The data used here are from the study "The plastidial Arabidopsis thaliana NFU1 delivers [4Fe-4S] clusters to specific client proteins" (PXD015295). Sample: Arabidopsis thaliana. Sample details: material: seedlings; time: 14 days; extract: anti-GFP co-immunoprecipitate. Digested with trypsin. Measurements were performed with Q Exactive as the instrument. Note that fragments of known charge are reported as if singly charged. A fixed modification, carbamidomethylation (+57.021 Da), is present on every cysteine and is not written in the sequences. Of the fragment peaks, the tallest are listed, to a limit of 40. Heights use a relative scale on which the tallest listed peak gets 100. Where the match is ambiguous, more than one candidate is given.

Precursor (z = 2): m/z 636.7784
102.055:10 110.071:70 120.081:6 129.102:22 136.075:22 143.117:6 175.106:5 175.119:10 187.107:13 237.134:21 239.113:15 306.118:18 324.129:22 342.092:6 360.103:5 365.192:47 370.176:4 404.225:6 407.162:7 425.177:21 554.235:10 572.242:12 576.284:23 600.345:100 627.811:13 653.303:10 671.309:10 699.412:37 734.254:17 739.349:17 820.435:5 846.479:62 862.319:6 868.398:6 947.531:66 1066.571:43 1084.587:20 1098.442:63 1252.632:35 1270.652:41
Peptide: VHQPNYEDDVG
Reliability: firm
Calculated mass: 1271.5418 Da | Precursor mass error: +0.3 ppm | Bonds covered: 6 of 10 | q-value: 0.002 | Species: Arabidopsis thaliana | Neutral mass: 1271.542 Da | Specificity: one end was not made by the enzyme | Order not shown by the fragments: V1-H2, P4-N5, V10-G11
Fragment annotation: 102.055 [E immonium] | 110.071 [H immonium] | 136.075 [Y immonium] | 175.106 [y2] | 237.134 [b2] | 342.092 [int. EDD-H2O] | 360.103 [int. EDD] | 365.192 [b3] | 370.176 [b6++] | 576.284 [b5] | 734.254 [int. PNYEDD] | 739.349 [b6] | 868.398 [b7] | 1098.442 [b9]